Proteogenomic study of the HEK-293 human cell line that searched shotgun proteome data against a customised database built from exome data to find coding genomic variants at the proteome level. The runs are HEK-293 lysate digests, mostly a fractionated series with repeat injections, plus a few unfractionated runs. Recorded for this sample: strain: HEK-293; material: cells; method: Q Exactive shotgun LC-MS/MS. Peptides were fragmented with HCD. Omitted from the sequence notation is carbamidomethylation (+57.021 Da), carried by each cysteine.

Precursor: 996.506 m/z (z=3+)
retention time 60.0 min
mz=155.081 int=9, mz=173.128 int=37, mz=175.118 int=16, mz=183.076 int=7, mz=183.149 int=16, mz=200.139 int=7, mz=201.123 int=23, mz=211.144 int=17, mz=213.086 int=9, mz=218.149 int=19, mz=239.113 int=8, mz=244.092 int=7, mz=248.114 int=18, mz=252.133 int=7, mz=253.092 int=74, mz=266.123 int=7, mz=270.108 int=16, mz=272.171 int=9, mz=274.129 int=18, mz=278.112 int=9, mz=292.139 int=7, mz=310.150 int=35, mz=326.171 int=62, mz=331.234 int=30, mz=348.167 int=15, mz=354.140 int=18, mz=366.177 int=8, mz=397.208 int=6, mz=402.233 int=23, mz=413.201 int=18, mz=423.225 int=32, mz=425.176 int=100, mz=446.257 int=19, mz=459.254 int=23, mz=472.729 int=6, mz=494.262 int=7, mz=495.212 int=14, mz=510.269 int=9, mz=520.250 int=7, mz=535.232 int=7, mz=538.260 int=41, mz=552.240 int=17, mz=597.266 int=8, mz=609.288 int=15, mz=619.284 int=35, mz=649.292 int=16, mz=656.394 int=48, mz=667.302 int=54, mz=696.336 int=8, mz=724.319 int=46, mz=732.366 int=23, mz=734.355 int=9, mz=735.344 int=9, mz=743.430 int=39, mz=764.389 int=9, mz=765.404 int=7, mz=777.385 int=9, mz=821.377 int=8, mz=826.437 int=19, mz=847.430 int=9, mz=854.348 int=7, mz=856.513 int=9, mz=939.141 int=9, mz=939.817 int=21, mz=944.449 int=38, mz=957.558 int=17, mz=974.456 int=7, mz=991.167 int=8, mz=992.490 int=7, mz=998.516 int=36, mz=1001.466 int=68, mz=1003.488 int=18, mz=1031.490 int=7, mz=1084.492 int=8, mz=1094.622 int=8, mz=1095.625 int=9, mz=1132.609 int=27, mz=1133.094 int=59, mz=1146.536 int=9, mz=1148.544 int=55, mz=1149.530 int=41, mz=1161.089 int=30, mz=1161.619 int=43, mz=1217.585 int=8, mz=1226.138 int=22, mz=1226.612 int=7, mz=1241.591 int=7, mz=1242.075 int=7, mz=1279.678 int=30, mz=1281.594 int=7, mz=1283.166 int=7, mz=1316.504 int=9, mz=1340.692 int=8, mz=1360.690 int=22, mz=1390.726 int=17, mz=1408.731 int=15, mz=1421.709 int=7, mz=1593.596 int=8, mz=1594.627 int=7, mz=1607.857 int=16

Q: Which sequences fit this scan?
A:
1) ATHDLEGPPLDAYSIQGQHTISPLDLAK [very strong, 99%]

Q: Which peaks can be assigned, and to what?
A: {"155.08": "b2-H2O", "200.14": "y2-H2O", "201.12": "y2-NH3", "218.15": "y2", "252.13": "int GPP", "292.14": "b3-H2O", "310.15": "b3", "326.17": "int PLD", "331.23": "y3", "354.14": "int THD", "366.18": "int HDL", "397.21": "int LEGP", "413.20": "int SPLD", "423.23": "int PPLD", "425.18": "b4", "446.26": "y4", "494.26": "int PPLDA", "510.27": "a5", "520.25": "b5-H2O", "538.26": "b5", "609.29": "b12^2", "649.29": "b6-H2O", "656.39": "y6", "667.30": "b6", "724.32": "b7", "743.43": "y7", "821.38": "b8", "856.51": "y8", "939.14": "y26^3", "957.56": "y9", "1094.62": "y10", "1095.63": "y10 M+1", "1132.61": "y21^2", "1146.54": "b11", "1161.09": "y22^2", "1217.59": "b12", "1279.68": "y12", "1390.73": "y13-NH3", "1607.86": "y15"}